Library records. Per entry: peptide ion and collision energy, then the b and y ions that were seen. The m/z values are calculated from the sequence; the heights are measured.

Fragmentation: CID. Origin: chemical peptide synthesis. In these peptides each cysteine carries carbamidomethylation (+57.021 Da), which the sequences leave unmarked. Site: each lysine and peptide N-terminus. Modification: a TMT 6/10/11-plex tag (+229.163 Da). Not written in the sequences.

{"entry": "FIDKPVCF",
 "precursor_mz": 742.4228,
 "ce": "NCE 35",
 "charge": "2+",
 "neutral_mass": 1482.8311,
 "mz": [326.117,377.239,440.252,481.807,490.323,497.765,522.238,530.334,554.307,579.868,605.350,659.883,879.496,962.608,994.523,1107.607,1158.729],
 "height": [4,16,5,21,12,3,6,5,27,34,100,30,82,12,11,12,2],
 "annotation": ["y2","b1","y5^2+","b4^2+","b2","y6^2+","y4","b5^2+","y7^2+","b6^2+","b3","b7^2+","y5","b4","y6","y7","b6"]}

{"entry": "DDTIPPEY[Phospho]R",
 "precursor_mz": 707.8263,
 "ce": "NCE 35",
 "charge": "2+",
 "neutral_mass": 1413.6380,
 "mz": [345.197,418.149,460.224,547.191,561.272,644.244,674.356,741.297,771.409,854.381,955.428,997.504,1070.455,1240.534],
 "height": [7,26,25,1,19,6,82,100,3,5,20,18,5,2],
 "annotation": ["b1","y2","b2","y3","b3","y4","b4","y5","b5","y6","y7","b7","y8","b8"]}

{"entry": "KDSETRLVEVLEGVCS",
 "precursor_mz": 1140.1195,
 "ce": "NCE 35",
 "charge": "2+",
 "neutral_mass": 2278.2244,
 "mz": [587.428,702.455,758.940,808.475,865.017,918.530,929.538,958.049,1007.583,1087.598,1104.561,1361.709,1577.784],
 "height": [5,19,14,10,14,10,24,19,100,5,14,10,19],
 "annotation": ["b1","b2","b9^2+","b10^2+","b11^2+","b4","b12^2+","b13^2+","b14^2+","b15^2+","y10","y12","y14"]}